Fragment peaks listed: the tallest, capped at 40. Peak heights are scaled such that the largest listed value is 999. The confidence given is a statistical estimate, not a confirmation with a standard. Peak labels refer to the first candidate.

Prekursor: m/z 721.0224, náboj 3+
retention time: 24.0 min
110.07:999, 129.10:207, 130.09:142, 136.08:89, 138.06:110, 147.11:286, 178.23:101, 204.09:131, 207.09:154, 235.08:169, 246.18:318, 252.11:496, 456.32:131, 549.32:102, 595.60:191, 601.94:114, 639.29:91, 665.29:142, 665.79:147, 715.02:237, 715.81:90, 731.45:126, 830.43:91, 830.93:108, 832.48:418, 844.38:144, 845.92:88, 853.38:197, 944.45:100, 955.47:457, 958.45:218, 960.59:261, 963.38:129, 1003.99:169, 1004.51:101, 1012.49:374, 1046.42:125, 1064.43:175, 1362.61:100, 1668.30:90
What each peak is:
y_1: 147.11
y_2: 246.18
y_4: 456.32
y_7: 731.45
y_8: 832.48
y_9: 960.59
y_10++: 549.32
y_15++: 830.43
y_17++: 955.47
y_18++: 1012.49
b_2: 252.11
b_8: 963.38
b_9: 1064.43
b_11++: 665.29
b_12++: 715.81
b_15++: 853.38
b_17++: 958.45
y_1-H2O: 129.10
y_1-NH3: 130.09
y_18-NH3++: 1003.99
b_2-NH3: 235.08
b_9-H2O: 1046.42
b_15-H2O++: 844.38
parent-H2O+++: 715.02
immonium H: 110.07
immonium Y: 136.08
b_11++ isotope: 665.79
y_15++ isotope: 830.93
Best candidate: HNSYTC[Carbamidomethyl]EATHKTSTSPIVK [confident]
Modifications: carbamidomethylation on C6
Share of listed intensity explained: 83%
Order not shown by the fragments: S3-Y4, T5-A8, S13-S15, P16-I17

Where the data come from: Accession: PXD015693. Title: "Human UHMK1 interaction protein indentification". The sample material stems from Homo sapiens. Sample details: strain: HEK293T; material: cells; extract: anti-Flag M2 immunoprecipitate, SDS-PAGE gel; method: LCQ Classic ion trap MS/MS. Digestion enzyme: trypsin. The technique used to fragment the peptides was HCD.